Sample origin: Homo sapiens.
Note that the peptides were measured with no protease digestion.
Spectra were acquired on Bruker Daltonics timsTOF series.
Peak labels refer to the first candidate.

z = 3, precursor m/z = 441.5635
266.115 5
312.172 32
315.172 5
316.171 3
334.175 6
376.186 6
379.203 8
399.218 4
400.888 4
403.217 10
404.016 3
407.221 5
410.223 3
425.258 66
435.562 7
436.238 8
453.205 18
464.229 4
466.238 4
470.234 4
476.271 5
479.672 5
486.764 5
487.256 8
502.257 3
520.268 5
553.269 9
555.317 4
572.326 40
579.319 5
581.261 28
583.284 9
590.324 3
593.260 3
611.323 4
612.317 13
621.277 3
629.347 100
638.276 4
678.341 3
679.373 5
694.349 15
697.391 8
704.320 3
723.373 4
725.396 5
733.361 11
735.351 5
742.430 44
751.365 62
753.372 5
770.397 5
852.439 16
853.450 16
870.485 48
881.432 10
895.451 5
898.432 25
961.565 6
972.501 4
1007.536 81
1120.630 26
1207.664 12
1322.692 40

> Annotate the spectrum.
y2 +HR = 312.17 | y3 +I = 425.26 | y4 +F = 572.33 | y5 +G = 629.35 | y5++ = 315.17 | y6 +L = 742.43 | y7 +Q = 870.49 | y8 +H = 1007.54 | y9 +I = 1120.63 | y10 +S = 1207.66 | b4 = 453.21 | b5 +Q = 581.26 | b6 +L = 694.35 | b7 +G = 751.37 | b7++ = 376.19 | b8 +F = 898.43 | y5-NH3 = 612.32 | y6-NH3 = 725.40 | y7-NH3 = 853.45 | b7-H2O = 733.36 | a5 = 553.27 | a7 = 723.37 | parent-H2O+++ = 435.56 | parent = 1322.69 | internal IHQ = 379.20 | internal SIHQ = 466.24

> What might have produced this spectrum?
  DSIHQLGFIHR, probability 0.99

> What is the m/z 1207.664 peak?
mz=1207.664; ion=y10; description=the last 10 residues (SIHQLGFIHR), charge 1+